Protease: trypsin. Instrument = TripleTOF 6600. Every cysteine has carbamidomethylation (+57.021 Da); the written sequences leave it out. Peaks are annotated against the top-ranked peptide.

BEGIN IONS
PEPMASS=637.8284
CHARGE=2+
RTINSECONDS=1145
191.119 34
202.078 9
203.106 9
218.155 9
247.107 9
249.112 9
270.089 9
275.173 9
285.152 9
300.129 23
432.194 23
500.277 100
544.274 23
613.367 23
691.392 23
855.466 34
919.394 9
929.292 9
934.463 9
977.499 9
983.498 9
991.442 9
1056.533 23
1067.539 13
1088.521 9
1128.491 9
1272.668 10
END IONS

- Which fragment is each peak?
  275.173,y2 +QK
500.277,y4 +PQ
613.367,y5 +L
855.466,y7 +NQ
1056.533,y9 +SN
191.119,a2

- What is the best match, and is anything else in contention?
  AFSNNQLPQQK
Confidence in the match: 99%

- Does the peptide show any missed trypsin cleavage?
  No.

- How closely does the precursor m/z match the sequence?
  Expected m/z 637.8280; deviation +0.6 ppm.

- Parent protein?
  Chaperone protein ClpB3, chloroplastic isoform X1 (LOC101504666, A0A1S2XN31), residues 938 to 948.